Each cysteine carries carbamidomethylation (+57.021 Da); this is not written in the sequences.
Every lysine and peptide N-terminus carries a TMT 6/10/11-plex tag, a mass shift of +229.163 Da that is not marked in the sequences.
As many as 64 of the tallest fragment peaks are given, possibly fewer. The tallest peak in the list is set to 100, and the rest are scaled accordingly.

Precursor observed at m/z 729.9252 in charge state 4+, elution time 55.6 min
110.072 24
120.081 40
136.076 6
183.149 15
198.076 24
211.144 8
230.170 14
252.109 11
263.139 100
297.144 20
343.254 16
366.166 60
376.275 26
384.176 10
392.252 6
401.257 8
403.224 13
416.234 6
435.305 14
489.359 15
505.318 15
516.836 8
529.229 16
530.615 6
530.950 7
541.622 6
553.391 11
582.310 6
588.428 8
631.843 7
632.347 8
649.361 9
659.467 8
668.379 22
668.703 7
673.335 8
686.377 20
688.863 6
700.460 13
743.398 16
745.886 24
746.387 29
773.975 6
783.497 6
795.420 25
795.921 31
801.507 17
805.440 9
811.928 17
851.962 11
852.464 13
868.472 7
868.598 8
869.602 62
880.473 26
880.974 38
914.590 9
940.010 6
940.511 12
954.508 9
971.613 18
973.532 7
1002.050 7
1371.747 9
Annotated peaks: 376.275 -> y1 +K, 505.318 -> y2 +E, 668.379 -> y3 +Y, 805.440 -> y4 +H, 403.224 -> y4^2+, 1371.747 -> y9, 686.377 -> y9^2+, 743.398 -> y10^2+ +N, 811.928 -> y11^2+ +H, 541.622 -> y11^3+, 868.472 -> y12^2+ +I, 973.532 -> y14^2+ +PI, 649.361 -> y14^3+, 1002.050 -> y15^2+ +G, 343.254 -> b1 +L, 553.391 -> b3 +PL, 700.460 -> b4 +F, 801.507 -> b5 +T, 914.590 -> b6 +L, 971.613 -> b7 +G, 783.497 -> b5-18, 110.072 -> H immonium, 120.081 -> F immonium, 136.076 -> Y immonium, 230.170 -> tag ion
Peptide call: LPLFTLGPIIHNPQVLEHYEK
Probability: 0.99
Other contenders: none
Chemical formula: C133[13C]8H220N30[15N]2O34; Error: +1.3 ppm; Intensity explained: 34%; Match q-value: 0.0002; Taxon: Oceanidesulfovibrio marinus; Precursor neutral mass: 2915.672 Da

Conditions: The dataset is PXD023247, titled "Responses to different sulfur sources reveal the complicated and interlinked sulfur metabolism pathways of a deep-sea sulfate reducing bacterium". Species of origin: Oceanidesulfovibrio marinus. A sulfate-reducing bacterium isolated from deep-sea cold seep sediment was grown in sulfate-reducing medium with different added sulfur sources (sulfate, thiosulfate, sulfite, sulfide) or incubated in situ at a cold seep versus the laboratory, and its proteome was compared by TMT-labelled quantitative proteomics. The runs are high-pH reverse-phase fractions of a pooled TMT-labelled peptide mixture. The sample: run type: fraction series; strain: CS1; material: cells. Protease for the digest: trypsin. Precursors were fragmented using HCD; instrument: Q Exactive Plus.